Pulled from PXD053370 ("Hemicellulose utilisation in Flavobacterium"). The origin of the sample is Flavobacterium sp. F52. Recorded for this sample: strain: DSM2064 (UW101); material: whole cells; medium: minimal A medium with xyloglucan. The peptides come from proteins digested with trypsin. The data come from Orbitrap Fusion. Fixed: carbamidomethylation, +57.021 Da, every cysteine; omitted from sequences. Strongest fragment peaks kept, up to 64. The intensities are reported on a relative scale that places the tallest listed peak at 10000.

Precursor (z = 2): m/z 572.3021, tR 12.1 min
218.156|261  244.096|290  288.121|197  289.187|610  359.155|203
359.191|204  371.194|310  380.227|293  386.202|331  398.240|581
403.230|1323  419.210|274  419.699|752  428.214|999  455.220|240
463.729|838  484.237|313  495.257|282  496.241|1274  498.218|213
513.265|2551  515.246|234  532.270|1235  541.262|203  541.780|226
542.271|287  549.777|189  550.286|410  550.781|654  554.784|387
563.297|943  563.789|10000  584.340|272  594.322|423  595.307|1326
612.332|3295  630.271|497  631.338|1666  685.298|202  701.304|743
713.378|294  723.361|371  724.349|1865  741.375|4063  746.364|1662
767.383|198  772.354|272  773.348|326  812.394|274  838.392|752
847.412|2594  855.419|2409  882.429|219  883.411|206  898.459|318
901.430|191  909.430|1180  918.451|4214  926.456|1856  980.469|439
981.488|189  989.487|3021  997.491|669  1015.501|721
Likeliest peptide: [Delta:H(2)C(2)]-KAATDVENAAK
Reliability: fairly confident, 85%
Error: -3.1 ppm
Cleavages seen: 10 of 10
Observed mass: 1142.590 Da
Order not fixed by the main ion series: none
Fragment assignments: int ATD at 288.12 | y3 at 289.19 | int AATD at 359.16 | b7++ at 371.19 | b4-H2O at 380.23 | y4-NH3 at 386.20 | b4 at 398.24 | y4 at 403.23 | b8-H2O++ at 419.21 | b8-NH3++ at 419.70 | b8++ at 428.21 | b9-NH3++ at 455.22 | b9++ at 463.73 | b5-NH3 at 496.24 | b5 at 513.27 | y5-NH3 at 515.25 | y5 at 532.27 | prec-H2O++ at 563.30 | prec-NH3++ at 563.79 | a6 at 584.34 | b6-H2O at 594.32 | b6-NH3 at 595.31 | b6 at 612.33 | y6 at 631.34 | a7 at 713.38 | b7-H2O at 723.36 | b7-NH3 at 724.35 | b7 at 741.38 | y7 at 746.36 | b8-NH3 at 838.39 | y8 at 847.41 | b8 at 855.42 | a9 at 898.46 | y9-NH3 at 901.43 | b9-NH3 at 909.43 | y9 at 918.45 | b9 at 926.46 | b10-NH3 at 980.47 | y10 at 989.49 | b10 at 997.49